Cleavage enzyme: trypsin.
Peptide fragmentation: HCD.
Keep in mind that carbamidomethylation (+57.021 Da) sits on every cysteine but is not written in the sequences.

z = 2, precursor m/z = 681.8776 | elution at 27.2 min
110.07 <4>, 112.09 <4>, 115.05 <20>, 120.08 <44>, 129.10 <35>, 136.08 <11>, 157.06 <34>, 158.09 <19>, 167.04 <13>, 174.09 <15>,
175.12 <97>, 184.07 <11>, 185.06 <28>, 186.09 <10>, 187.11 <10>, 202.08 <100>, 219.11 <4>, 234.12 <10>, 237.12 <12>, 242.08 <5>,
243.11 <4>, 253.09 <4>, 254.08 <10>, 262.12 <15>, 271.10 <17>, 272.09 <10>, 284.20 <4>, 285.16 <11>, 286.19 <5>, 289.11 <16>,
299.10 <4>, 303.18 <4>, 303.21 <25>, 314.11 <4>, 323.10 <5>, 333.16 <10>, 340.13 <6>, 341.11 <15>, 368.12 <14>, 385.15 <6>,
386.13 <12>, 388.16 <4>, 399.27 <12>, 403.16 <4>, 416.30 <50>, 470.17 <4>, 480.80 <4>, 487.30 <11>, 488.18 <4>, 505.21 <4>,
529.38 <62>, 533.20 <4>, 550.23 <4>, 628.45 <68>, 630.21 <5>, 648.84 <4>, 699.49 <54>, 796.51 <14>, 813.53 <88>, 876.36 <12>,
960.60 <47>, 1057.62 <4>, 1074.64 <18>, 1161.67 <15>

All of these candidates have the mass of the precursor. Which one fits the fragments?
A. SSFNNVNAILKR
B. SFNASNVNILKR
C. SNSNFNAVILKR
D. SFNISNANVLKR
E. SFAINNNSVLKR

C fits best. The b and y ion matches total 6 for A, 4 for B, 15 for C, 3 for D and 4 for E.

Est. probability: 0.99
Annotated peaks: imm R-NH3 (112.09); imm F (120.08); y1-NH3 (158.09); a2 (174.09); y1 (175.12); b2-H2O (184.07); b2-NH3 (185.06); NA internal (186.09); b2 (202.08); NF-CO internal (234.12); NF internal (262.12); b3-H2O (271.10); b3-NH3 (272.09); AVI internal (284.20); NAV internal (285.16); y2-NH3 (286.19); b3 (289.11); y2 (303.21); FNA internal (333.16); b4-H2O (385.15); b4-NH3 (386.13); y3-NH3 (399.27); b4 (403.16); y3 (416.30); y8(2+) (480.80); y4 (529.38); b5-NH3 (533.20); b5 (550.23); y5 (628.45); y6 (699.49); y7-NH3 (796.51); y7 (813.53); y8 (960.60); y9-NH3 (1057.62); y9 (1074.64); y10 (1161.67)